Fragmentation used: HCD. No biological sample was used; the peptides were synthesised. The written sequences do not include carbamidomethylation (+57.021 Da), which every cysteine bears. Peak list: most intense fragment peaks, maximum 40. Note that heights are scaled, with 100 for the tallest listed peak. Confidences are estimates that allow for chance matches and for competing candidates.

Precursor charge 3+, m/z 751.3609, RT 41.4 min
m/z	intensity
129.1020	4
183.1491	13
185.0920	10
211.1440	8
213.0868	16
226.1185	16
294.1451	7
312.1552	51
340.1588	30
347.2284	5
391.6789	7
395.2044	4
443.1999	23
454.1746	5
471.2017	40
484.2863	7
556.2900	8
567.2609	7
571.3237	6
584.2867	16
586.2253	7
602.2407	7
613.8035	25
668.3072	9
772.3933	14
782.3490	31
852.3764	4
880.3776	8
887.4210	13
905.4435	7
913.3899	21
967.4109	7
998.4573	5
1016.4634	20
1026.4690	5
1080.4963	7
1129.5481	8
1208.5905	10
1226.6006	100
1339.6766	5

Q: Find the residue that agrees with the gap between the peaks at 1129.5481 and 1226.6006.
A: Peak-to-peak difference 97.0525; matches proline (P), residue mass 97.0528.

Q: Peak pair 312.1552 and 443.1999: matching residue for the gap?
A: Subtraction gives 131.0447, which matches the residue mass of methionine (M) (131.0405).

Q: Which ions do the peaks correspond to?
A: 129.1020 (y1-H2O), 183.1491 (internal IP-CO), 185.0920 (a2), 211.1440 (internal IP), 213.0868 (b2), 226.1185 (internal PQ), 294.1451 (b3-H2O), 312.1552 (b3), 340.1588 (internal PQN), 347.2284 (y3), 443.1999 (b4), 471.2017 (internal MPQN), 484.2863 (y4), 571.3237 (y5), 584.2867 (internal PQNMI), 613.8035 (y11²⁺), 668.3072 (b6), 772.3933 (y7), 782.3490 (b7), 887.4210 (y8), 905.4435 (y16²⁺), 913.3899 (b8), 998.4573 (y9-H2O), 1016.4634 (y9), 1026.4690 (b9), 1129.5481 (y10), 1208.5905 (y11-H2O), 1226.6006 (y11), 1339.6766 (y12)

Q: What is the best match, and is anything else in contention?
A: DPVMPQNMIPLEDSNSHSLK
Reliability: 98%

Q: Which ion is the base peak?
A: Peak m/z 1226.6006 -> y11: the last 11 residues (PLEDSNSHSLK), charge 1+.

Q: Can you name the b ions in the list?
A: b2, b3, b4, b6, b7, b8 and b9.

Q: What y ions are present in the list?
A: y3, y4, y5, y7, y8, y9, y10, y11, y12 and y16.